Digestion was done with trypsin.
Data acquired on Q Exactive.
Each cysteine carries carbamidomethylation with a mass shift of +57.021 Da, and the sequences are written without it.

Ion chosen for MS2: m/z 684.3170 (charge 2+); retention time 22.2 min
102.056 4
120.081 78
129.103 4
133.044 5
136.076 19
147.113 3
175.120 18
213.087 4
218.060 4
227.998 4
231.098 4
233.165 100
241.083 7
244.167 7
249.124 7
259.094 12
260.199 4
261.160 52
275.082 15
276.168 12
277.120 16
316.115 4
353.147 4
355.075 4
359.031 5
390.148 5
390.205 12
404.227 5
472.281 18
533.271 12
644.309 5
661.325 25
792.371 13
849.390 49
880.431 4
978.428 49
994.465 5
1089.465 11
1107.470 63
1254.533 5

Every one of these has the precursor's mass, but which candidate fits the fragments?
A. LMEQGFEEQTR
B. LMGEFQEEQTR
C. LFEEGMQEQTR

C, LFEEGMQEQTR.

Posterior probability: 99%
Annotation: y1+ = 175.120, y2+ = 276.168, y3+ = 404.227, y4+ = 533.271, y5+ = 661.325, y6+ = 792.371, y7+ = 849.390, y8+ = 978.428, y9+ = 1107.470, y10+ = 1254.533, b2+ = 261.160, b3+ = 390.205, y5-NH3+ = 644.309, y9-H2O+ = 1089.465, a2+ = 233.165, internal EE-CO = 231.098, internal EE-H2O = 241.083, internal FE-CO = 249.124, internal EE = 259.094, internal FE = 277.120, internal EEG = 316.115, imm(E) = 102.056, imm(F) = 120.081